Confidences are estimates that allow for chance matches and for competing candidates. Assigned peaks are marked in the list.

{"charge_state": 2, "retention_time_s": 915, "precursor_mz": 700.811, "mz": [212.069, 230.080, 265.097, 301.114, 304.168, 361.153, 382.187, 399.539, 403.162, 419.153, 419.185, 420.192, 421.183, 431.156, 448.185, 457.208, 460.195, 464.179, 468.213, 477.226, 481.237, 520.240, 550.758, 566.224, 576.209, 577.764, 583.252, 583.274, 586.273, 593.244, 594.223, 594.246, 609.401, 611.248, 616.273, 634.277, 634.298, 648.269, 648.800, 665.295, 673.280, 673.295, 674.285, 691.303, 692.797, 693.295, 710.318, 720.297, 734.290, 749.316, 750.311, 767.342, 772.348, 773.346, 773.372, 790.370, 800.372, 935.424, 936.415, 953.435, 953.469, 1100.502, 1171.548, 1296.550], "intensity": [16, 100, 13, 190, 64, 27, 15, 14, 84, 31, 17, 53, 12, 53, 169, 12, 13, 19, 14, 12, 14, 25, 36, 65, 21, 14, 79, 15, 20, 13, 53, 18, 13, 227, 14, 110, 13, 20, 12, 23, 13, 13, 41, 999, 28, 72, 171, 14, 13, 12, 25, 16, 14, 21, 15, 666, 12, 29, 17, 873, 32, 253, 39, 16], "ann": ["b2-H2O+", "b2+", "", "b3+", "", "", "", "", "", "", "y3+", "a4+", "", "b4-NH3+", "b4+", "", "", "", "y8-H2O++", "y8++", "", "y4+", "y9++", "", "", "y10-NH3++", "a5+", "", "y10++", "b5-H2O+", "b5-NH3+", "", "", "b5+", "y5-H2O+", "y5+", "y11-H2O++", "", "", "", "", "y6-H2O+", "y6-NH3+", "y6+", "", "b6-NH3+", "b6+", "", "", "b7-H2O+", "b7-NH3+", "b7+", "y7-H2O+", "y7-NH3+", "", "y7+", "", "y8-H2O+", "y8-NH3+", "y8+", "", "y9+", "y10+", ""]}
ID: DNAFYVGNTDER (99%)
Modified residues: none | Elemental formula: C59H85N17O23 | Theoretical neutral mass: 1399.6004 Da | Intensity explained: 87% | Precursor neutral mass: 1399.607 Da

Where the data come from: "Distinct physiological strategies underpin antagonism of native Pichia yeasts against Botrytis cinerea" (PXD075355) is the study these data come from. The study's record names Pichia kudriavzevii and Pichia kluyveri. Conditions of this sample: material: cells from culture; treatment: mono-culture. The sample was digested using trypsin. Measurements were performed with timsTOF Pro as the instrument.